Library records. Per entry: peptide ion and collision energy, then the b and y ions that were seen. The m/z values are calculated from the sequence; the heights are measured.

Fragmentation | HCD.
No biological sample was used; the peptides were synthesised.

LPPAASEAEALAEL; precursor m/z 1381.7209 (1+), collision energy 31
[211.144,8] [b2]
[450.271,20] [b5]
[666.346,14] [b7]
[737.383,22] [b8]
[866.425,39] [b9]
[937.463,100] [b10]
[1050.547,35] [b11]
[1121.584,17] [b12]
[1250.626,14] [b13]
[1268.637,21] [y13]

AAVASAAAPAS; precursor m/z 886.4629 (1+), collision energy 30
[242.150,21] [b3]
[274.140,57] [y3]
[313.187,28] [b4]
[345.177,25] [y4]
[400.219,23] [b5]
[471.256,61] [b6]
[542.293,100] [b7]
[613.330,29] [b8]

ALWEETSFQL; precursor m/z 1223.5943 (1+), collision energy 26
[185.128,3] [b2]
[260.160,21] [y2]
[371.208,23] [b3]
[407.229,13] [y3]
[494.261,6] [y4]
[500.250,44] [b4]
[595.309,32] [y5]
[629.293,73] [b5]
[724.351,24] [y6]
[730.341,100] [b6]
[817.373,70] [b7]
[853.394,14] [y7]
[964.441,68] [b8]
[1039.473,27] [y8]
[1092.500,72] [b9]